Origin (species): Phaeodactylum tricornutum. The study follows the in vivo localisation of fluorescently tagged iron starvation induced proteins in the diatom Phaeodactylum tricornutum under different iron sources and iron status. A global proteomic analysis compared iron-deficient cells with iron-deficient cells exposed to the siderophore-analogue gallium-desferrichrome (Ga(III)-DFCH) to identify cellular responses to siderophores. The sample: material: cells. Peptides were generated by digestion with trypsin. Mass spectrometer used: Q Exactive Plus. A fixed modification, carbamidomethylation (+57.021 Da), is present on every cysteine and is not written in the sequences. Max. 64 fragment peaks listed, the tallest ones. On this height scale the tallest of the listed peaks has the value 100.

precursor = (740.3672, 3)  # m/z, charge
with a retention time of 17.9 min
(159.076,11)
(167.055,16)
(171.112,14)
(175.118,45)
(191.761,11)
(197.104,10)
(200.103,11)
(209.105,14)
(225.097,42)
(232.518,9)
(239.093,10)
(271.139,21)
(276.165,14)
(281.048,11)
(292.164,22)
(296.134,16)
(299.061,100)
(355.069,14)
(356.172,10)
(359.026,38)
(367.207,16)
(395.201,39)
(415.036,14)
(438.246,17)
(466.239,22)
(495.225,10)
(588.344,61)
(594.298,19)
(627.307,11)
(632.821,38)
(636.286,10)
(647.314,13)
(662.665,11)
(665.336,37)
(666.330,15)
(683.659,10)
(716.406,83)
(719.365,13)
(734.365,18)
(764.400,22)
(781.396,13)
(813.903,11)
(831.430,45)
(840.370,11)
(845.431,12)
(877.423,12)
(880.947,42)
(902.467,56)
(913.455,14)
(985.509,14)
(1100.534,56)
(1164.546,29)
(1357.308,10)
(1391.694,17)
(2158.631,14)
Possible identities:
  VASHAQAVYKDM[+15.9949]ADQGGVVTR	confident
Mods: oxidation on M12; Explained intensity: 62%; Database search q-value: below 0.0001; From protein: histidinol-phosphate transaminase (PHATRDRAFT_38891, B7G747); Protein positions: 316-336; Measured neutral mass: 2218.080 Da; Order taken from the database: V1-A2, S3-H4, Y9-M12, G16-V19
Fragment assignments:
(159.076,11) int. AS
(167.055,16) none
(171.112,14) b(2)
(175.118,45) y(1)
(191.761,11) none
(197.104,10) int. SH-CO
(200.103,11) int. AQ
(209.105,14) int. HA
(225.097,42) int. SH
(232.518,9) none
(239.093,10) none
(271.139,21) int. AQA
(276.165,14) y(2)
(281.048,11) none
(292.164,22) int. YK
(296.134,16) int. ASH
(299.061,100) none
(355.069,14) none
(356.172,10) none
(359.026,38) none
(367.207,16) a(4)
(395.201,39) b(4)
(415.036,14) none
(438.246,17) a(5)
(466.239,22) b(5)
(495.225,10) none
(588.344,61) y(6)
(594.298,19) b(6)
(627.307,11) none
(632.821,38) none
(636.286,10) none
(647.314,13) b(7)-H2O
(662.665,11) none
(665.336,37) b(7)
(666.330,15) none
(683.659,10) y(19)+++
(716.406,83) y(7)
(719.365,13) none
(734.365,18) p-H2O+++
(764.400,22) b(8)
(781.396,13) none
(813.903,11) none
(831.430,45) y(8)
(840.370,11) none
(845.431,12) y(16)-CH4SO++
(877.423,12) y(16)++
(880.947,42) none
(902.467,56) y(9)
(913.455,14) none
(985.509,14) y(10)-CH4SO
(1100.534,56) y(11)-CH4SO
(1164.546,29) none
(1357.308,10) none
(1391.694,17) y(13)-CH4SO
(2158.631,14) none